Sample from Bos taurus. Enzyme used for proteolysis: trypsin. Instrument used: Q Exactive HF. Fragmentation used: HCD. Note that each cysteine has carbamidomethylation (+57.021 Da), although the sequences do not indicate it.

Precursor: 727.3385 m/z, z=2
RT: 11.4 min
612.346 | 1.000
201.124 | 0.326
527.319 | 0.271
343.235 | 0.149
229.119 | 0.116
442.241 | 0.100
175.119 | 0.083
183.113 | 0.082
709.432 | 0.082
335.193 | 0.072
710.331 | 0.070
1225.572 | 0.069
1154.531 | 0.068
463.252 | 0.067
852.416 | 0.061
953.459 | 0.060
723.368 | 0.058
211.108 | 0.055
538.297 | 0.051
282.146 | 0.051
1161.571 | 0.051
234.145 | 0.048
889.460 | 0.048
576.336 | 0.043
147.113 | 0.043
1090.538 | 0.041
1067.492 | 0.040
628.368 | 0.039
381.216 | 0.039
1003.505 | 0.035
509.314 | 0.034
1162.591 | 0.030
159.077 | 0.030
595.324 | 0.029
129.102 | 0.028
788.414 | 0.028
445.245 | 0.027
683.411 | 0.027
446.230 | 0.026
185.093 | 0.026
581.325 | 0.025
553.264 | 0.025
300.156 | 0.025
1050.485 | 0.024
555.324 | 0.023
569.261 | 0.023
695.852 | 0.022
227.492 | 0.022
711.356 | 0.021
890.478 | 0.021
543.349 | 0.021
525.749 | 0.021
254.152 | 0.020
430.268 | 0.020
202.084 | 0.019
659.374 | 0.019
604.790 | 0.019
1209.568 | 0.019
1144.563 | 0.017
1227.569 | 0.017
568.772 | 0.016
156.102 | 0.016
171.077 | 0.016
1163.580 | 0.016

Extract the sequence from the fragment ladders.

Precursor m/z 727.3385 at 2+ works out to 1452.662 Da neutral mass.

y series (read from the C-terminus; start 19.018, water plus a proton):
y1 147.113: +128.095 = K
y2 234.145: +87.032 = S
y3 335.193: +101.048 = T
y4 463.252: +128.059 = Q
y5 576.336: +113.084 = L/I
y6 723.368: +147.032 = M(+15.99)
y7 852.416: +129.048 = E
y8 953.459: +101.043 = T
y10 1154.531: +201.072 = a mass that would fit N + S
y11 1225.572: +71.041 = A
The gap from the last y ion to the whole peptide (MH+) is 228.10, which corresponds to a mass that would fit D + L/I, or E + V, or M + P, or N + N

The b-ion series, read from the N-terminus, with a start of 1.007 (one proton):
b2 229.119: +228.112 = a mass that would fit D + L/I, or E + V, or M + P
b3 300.156: +71.037 = A

The steps fix [gap 228.112]A[gap 201.072]TEM(ox)LQTSK, where a mass stands for residues that they leave open. Mass does not tell L from I, so L stands for either.

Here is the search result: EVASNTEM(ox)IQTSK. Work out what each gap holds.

Gap 228.112 -> EV (228.111)
Gap 201.072 -> SN (201.075)
The whole peptide comes to 1452.677 Da, against 1452.662 measured.

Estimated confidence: fairly confident, 90%
Assigned peaks: 201.124: a2, 229.119: b2, 335.193: y3, 1225.572: y11, 1154.531: y10, 463.252: y4, 852.416: y7, 953.459: y8, 723.368: y6, 211.108: b2-H2O, 282.146: b3-H2O, 1161.571: y11-CH4SO, 234.145: y2, 889.460: y8-CH4SO, 576.336: y5, 147.113: y1, 1090.538: y10-CH4SO, 1003.505: y9-CH4SO, 129.102: y1-H2O, 788.414: y7-CH4SO, 445.245: y4-H2O, 446.230: y4-NH3, 300.156: b3, 1050.485: y9-NH3, 569.261: y10-NH3^2, 659.374: y6-CH4SO, 568.772: y10-H2O^2